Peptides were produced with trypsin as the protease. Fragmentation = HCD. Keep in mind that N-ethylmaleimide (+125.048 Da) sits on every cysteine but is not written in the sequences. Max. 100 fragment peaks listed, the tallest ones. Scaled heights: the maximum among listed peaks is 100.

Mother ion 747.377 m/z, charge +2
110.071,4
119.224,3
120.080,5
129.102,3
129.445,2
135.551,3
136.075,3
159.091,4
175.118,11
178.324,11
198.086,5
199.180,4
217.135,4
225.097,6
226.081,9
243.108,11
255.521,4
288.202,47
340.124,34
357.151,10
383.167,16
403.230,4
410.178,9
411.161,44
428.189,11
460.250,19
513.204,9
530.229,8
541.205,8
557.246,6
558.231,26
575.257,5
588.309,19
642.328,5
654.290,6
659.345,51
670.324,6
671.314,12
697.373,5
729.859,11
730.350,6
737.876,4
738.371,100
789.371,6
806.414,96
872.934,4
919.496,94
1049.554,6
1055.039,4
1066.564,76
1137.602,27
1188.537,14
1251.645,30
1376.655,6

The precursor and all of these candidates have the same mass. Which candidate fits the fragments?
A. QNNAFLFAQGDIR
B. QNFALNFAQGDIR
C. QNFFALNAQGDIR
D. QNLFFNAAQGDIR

A, i.e. QNNAFLFAQGDIR. Matches (b and y ions) = 15 for A, 9 for B, 8 for C and 8 for D.

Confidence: 99%
Peak annotations:
175.118: y1
288.202: y2
403.230: y3
460.250: y4
588.309: y5
659.345: y6
806.414: y7
919.496: y8
1066.564: y9
1137.602: y10
1251.645: y11
243.108: b2
357.151: b3
428.189: b4
575.257: b5
225.097: b2-H2O
226.081: b2-NH3
340.124: b3-NH3
410.178: b4-H2O
411.161: b4-NH3
557.246: b5-H2O
558.231: b5-NH3
670.324: b6-H2O
671.314: b6-NH3
1188.537: b11-H2O
738.371: precursor-H2O^2
120.080: Imm-F